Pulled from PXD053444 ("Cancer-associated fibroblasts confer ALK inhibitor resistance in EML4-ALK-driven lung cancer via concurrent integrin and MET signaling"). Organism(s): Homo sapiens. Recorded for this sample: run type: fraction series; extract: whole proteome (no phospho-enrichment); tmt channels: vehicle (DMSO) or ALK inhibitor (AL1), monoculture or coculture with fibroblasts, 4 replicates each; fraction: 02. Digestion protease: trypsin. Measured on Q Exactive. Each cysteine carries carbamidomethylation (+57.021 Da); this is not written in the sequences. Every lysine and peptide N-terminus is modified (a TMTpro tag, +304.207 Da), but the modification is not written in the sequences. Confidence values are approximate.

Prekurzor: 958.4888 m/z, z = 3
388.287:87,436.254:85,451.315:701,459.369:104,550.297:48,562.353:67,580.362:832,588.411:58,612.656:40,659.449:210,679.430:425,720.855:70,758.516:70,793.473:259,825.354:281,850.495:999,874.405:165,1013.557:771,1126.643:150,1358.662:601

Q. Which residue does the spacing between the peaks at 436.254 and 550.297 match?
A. It works out to 114.043, which fits asparagine (N) (residue mass 114.043).

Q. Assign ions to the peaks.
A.
451.32 y1
580.36 y2
679.43 y3
793.47 y4
850.50 y5
1013.56 y6
1126.64 y7
436.25 b1
550.30 b2
825.35 b4
720.86 b9++
874.41 b11++
562.35 y2-H2O

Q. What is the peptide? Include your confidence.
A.
* MNCDRVFNVFCLYGNVEK | near certain, 99%